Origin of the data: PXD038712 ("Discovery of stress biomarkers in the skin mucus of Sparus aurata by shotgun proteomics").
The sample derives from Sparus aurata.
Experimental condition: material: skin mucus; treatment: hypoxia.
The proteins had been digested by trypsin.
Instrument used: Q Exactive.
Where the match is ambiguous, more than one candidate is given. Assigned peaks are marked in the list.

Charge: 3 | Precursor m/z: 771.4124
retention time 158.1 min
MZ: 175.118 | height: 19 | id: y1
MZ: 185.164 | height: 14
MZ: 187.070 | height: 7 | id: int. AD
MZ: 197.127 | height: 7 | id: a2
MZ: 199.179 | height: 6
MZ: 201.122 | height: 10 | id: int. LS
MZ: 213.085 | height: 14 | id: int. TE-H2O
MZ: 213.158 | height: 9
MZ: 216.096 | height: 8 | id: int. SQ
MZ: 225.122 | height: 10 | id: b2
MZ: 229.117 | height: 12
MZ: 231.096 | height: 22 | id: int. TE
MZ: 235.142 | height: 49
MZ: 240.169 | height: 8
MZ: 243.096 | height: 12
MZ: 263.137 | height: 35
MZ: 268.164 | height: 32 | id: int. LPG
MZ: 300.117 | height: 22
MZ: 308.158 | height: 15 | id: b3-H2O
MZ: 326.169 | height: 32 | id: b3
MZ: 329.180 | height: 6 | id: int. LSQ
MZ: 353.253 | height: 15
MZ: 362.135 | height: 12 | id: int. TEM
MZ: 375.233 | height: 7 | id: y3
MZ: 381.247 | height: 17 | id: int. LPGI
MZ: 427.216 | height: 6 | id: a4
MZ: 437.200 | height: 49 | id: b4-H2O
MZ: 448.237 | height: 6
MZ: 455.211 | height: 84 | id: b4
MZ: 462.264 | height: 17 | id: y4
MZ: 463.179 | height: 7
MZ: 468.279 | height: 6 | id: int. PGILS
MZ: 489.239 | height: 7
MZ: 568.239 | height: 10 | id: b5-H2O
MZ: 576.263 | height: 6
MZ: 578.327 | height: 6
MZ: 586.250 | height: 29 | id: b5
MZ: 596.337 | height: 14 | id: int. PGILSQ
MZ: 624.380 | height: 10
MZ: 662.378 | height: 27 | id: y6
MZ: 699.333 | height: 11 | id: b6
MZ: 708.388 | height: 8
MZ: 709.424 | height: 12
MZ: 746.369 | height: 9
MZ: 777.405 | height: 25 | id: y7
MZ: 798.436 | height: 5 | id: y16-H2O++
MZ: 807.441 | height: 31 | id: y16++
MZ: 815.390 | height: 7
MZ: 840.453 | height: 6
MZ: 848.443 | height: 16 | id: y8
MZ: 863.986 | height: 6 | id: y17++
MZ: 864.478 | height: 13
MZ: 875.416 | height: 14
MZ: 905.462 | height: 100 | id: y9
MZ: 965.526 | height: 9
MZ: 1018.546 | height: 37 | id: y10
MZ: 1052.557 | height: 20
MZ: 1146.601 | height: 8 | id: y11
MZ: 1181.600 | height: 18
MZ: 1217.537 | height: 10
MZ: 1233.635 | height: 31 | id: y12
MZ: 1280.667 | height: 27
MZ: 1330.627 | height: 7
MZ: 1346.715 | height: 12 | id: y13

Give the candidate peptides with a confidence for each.
* (pyro)-QLTEMLPGILSQLGADSLSSLR: 0.99
Probably co-isolated: YVVESTGVFLSVDK (2+), giving 263.137 -> b2 | 448.237 -> y4 | 708.388 -> y6 | 864.478 -> y8 | 965.526 -> y9 | 1052.557 -> y10 | 1181.600 -> y11 | 1280.667 -> y12